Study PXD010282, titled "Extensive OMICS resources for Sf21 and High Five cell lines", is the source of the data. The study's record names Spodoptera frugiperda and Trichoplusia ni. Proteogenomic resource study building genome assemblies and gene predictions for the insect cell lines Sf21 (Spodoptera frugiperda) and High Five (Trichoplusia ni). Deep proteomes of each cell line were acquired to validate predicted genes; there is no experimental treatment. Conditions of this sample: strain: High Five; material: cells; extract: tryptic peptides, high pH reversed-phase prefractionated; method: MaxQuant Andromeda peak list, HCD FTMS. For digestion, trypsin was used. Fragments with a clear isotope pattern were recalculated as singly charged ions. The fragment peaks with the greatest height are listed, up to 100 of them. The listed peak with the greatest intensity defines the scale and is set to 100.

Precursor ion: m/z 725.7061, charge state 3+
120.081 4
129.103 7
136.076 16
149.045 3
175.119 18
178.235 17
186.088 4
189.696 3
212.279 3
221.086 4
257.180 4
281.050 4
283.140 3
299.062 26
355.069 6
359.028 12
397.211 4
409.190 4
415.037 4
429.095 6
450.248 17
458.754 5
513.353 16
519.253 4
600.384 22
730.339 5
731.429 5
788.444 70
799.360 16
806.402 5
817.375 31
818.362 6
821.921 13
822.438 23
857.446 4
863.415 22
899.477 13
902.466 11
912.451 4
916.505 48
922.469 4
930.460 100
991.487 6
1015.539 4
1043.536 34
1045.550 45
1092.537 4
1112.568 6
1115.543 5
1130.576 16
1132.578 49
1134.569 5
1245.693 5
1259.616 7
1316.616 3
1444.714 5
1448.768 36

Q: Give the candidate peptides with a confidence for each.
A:
  DDRETLSLLSEQGMSPLKR | 99%

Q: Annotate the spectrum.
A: 175.119: y1 | 186.088: QG internal | 257.180: y4^2 | 409.190: b7^2 | 450.248: y8-NH3^2 | 458.754: y8^2 | 513.353: y4 | 600.384: y5 | 730.339: b6 | 731.429: y6 | 788.444: y7 | 799.360: b7-H2O | 817.375: b7 | 899.477: y8-NH3 | 902.466: a8 | 912.451: b8-H2O | 916.505: y8 | 930.460: b8 | 1015.539: a9 | 1043.536: b9 | 1045.550: y9 | 1112.568: b10-H2O | 1115.543: y10-NH3 | 1130.576: b10 | 1132.578: y10 | 1259.616: b11 | 1444.714: b13

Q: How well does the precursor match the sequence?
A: Error in ppm: -1.7 (calculated m/z 725.7073).